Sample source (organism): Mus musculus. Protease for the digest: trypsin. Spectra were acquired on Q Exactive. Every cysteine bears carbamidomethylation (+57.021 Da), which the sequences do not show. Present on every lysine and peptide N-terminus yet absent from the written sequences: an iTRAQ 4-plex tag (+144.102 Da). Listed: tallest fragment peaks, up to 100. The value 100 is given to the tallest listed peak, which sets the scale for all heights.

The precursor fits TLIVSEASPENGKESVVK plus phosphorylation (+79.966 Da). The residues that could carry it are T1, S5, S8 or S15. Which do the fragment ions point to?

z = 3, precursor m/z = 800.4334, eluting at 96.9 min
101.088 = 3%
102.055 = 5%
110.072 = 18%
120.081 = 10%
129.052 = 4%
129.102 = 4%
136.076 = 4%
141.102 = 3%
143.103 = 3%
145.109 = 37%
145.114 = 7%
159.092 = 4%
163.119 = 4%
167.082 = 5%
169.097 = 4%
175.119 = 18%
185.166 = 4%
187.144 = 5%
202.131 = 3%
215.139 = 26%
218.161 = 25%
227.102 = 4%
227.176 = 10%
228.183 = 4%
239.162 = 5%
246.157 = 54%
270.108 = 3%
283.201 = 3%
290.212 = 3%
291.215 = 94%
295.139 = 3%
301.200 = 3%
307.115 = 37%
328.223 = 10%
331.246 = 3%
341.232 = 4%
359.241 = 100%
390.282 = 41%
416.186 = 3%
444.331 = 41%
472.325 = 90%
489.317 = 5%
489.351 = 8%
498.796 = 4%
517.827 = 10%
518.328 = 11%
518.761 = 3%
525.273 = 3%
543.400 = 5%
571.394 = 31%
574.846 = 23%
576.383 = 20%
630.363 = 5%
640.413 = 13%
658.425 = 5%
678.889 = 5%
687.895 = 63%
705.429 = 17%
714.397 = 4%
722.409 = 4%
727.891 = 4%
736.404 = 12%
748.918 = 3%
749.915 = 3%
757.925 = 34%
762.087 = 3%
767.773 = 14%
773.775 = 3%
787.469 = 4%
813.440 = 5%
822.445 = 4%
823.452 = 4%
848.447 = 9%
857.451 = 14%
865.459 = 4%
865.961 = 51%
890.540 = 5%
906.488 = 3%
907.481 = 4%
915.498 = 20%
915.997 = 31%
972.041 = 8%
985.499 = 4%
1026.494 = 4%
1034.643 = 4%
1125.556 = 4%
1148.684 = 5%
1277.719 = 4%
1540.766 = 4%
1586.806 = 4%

ion(s): b5 at 658.425 and b6 at 787.469 | fits: S8 | does not fit: S5. A modification at S8 accounts for b1 at 246.157, b2 at 359.241 and b4 at 571.394, whereas one at T1 does not. The ions y8++ at 574.846, y4 at 576.383 and y10++ at 687.895 fit S8 and not S15. The modification lies on S8, hence TLIVSEAS[Phospho]PENGKESVVK.

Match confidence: almost certain
Interpreted peaks: 291.215 = y1 | 390.282 = y2 | 489.351 = y3 | 576.383 = y4 | 705.429 = y5 | 489.317 = y6++ | 1034.643 = y7 | 517.827 = y7++ | 1148.684 = y8 | 574.846 = y8++ | 1277.719 = y9 | 687.895 = y10++ | 246.157 = b1 | 359.241 = b2 | 472.325 = b3 | 571.394 = b4 | 658.425 = b5 | 787.469 = b6 | 630.363 = y9-H2O++ | 678.889 = y10-H2O++ | 722.409 = y11-H3PO4++ | 757.925 = y12-H3PO4++ | 822.445 = y13-H3PO4++ | 865.961 = y14-H3PO4++ | 915.498 = y15-H3PO4++ | 972.041 = y16-H3PO4++ | 341.232 = b2-H2O | 640.413 = b5-H2O | 218.161 = a1 | 331.246 = a2 | 444.331 = a3 | 543.400 = a4 | 767.773 = precursor-H3PO4+++ | 227.102 = internal-PE | 227.176 = internal-LI | 102.055 = imm(E) | 145.109 = intact tag | 518.328 = y7++ 13C | 915.997 = y15-H3PO4++ 13C